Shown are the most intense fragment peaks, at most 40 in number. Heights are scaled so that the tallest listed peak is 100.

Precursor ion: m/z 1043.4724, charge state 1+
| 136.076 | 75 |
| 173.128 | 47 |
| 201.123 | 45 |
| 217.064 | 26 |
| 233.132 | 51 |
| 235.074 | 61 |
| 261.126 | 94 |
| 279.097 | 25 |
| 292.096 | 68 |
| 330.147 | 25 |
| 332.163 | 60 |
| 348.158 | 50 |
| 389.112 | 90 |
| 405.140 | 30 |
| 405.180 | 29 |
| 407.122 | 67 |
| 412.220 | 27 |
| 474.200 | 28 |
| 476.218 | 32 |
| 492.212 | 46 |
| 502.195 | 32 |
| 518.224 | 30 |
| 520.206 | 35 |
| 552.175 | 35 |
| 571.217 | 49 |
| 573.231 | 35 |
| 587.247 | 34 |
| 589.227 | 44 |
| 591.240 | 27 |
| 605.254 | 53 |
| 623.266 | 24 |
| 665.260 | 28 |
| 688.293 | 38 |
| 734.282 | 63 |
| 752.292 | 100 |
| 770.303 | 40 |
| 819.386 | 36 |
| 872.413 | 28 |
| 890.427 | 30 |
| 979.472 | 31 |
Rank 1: SLYDGSM[+15.9949]LAA
Match probability: 0.90
Modified residues: oxidation on M7
Error: +1.0 ppm
Explained intensity: 46%
Cleavages seen: 3 of 9
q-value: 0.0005
Protein's organism: Homo sapiens
Precursor neutral mass: 1042.465 Da
Order not shown by the fragments: S1-L2, Y3-S6, L8-A10
Fragment assignments: 136.076 Y immonium, 173.128 a2, 201.123 b2, 292.096 int. GSM[+15.9949], 330.147 int. SM[+15.9949]L-H2O, 332.163 int. M[+15.9949]LA, 348.158 int. SM[+15.9949]L, 405.180 int. GSM[+15.9949]L, 407.122 int. DGSM[+15.9949], 518.224 b5-H2O, 605.254 b6-H2O, 623.266 b6, 752.292 b7-H2O, 770.303 b7, 819.386 b8-CH4SO, 890.427 b9-CH4SO, 979.472 prec-CH4SO

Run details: The biological material was derived from Homo sapiens. Sample conditions: extract: HLA-I bound peptides (immunoprecipitation). Digestion protocol: none (no protease). The instrument in this experiment was Orbitrap Fusion Lumos; ions were fragmented by HCD.